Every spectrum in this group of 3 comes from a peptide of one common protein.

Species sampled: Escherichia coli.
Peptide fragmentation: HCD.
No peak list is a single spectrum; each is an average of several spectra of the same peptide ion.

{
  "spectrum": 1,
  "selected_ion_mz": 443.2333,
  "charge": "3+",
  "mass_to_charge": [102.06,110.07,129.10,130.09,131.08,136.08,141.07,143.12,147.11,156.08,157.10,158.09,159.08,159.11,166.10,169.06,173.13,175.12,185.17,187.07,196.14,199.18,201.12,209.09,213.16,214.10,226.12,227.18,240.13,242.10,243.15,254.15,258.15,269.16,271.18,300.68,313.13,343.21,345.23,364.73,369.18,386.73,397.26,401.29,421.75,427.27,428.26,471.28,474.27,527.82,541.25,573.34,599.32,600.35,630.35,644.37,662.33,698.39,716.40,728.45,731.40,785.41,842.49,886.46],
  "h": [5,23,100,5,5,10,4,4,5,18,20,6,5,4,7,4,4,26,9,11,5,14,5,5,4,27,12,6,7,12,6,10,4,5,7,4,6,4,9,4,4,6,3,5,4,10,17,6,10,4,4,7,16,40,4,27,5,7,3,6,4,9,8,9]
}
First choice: GVEGVTSVSDKLH
Confidence: 99%
Explained peaks:
102.06  immonium E
110.07  immonium H
129.10  a2+
156.08  y1+
157.10  b2+
258.15  a3+
269.16  y2+
397.26  y3+
599.32  y5+
698.39  y6+
785.41  y7+
886.46  y8+

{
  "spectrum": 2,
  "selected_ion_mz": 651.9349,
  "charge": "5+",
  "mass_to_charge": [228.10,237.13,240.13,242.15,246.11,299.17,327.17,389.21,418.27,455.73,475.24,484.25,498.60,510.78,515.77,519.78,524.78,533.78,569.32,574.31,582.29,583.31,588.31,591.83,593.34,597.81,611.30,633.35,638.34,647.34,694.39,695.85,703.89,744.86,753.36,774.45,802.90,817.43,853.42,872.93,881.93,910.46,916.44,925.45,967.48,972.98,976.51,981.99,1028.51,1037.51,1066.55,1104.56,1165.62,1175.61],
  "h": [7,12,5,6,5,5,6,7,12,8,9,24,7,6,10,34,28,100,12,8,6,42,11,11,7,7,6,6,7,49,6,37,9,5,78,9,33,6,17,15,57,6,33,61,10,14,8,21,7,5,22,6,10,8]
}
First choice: HVKVETTDGVVQLSGTVDSQAQSDRAESIAK
Confidence: 99%
Explained peaks:
228.10  int(SGT-H2O)
237.13  b2+
242.15  int(QL)
246.11  int(SGT)
389.21  b11+++
418.27  y4+
455.73  b8++
475.24  b9-H2O++
484.25  b9++
498.60  b14+++
524.78  b10-H2O++
533.78  b10++
574.31  b11-H2O++
583.31  b11++
588.31  y11++
593.34  b5+
638.34  b12-H2O++
647.34  b12++
694.39  b6+
695.85  y13++
703.89  b13++
744.86  y14-NH3++
753.36  y14++
774.45  y7+
802.90  y15++
817.43  b16-H2O++
853.42  y16++
872.93  y17-H2O++
881.93  y17++
910.46  b8+
916.44  y18-H2O++
925.45  y18++
967.48  b9+
972.98  y19-H2O++
976.51  y9+
981.99  y19++
1037.51  y20-NH3++
1066.55  b10+
1104.56  y10+
1165.62  b11+

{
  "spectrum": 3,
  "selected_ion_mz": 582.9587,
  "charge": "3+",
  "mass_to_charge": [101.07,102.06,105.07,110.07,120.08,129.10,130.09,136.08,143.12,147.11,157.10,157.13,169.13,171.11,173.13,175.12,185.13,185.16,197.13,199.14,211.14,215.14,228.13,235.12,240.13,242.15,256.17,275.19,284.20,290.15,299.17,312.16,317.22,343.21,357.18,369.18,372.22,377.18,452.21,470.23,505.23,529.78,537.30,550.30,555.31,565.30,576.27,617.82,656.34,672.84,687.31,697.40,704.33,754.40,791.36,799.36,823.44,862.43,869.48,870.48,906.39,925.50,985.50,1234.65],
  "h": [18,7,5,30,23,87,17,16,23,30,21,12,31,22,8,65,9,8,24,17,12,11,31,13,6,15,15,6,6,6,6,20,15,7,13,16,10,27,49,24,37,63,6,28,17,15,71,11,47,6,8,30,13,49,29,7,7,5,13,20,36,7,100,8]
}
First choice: GVVQLSGTVDSQAQSDR
Confidence: 99%
Explained peaks:
101.07  immonium Q
129.10  a2+
157.10  b2+
175.12  y1+
256.17  b3+
290.15  y2+
377.18  y3+
505.23  y4+
576.27  y5+
687.31  y6-NH3+
704.33  y6+
791.36  y7+
906.39  y8+

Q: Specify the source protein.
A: Osmotically-inducible protein Y (osmY, P0AFH8).

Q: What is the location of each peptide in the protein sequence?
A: GVEGVTSVSDKLH (108-120), HVKVETTDGVVQLSGTVDSQAQSDRAESIAK (156-186), GVVQLSGTVDSQAQSDR (164-180).

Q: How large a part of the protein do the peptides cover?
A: The sequence coverage is 44 of 201 residues, equal to 22%.